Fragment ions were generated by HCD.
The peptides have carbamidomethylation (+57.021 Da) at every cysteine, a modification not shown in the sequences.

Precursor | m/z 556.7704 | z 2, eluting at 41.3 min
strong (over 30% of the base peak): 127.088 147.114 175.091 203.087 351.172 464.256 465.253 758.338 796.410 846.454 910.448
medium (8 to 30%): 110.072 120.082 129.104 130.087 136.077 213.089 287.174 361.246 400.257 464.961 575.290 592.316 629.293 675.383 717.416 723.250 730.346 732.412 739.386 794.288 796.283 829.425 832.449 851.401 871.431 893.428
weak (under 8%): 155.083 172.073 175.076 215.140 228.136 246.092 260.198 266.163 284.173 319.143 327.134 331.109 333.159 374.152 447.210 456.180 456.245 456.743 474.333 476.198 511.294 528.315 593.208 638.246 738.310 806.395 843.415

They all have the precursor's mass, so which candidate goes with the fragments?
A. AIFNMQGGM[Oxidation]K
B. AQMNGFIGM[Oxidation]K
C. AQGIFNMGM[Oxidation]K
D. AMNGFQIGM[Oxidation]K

It's D: AMNGFQIGM[Oxidation]K.

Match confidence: very high
Peaks accounted for: 175.091: a2, 910.448: y8, 846.454: y8-CH4SO, 796.410: y7, 351.172: y3, 203.087: b2, 147.114: y1, 464.256: y4, 732.412: y7-CH4SO, 129.104: y1-H2O, 592.316: y5, 893.428: y8-NH3, 739.386: y6, 400.257: y4-CH4SO, 575.290: y5-NH3, 130.087: y1-NH3, 120.082: Imm-F, 287.174: y3-CH4SO, 675.383: y6-CH4SO, 319.143: internal NGF, 528.315: y5-CH4SO, 374.152: b4, 333.159: y3-H2O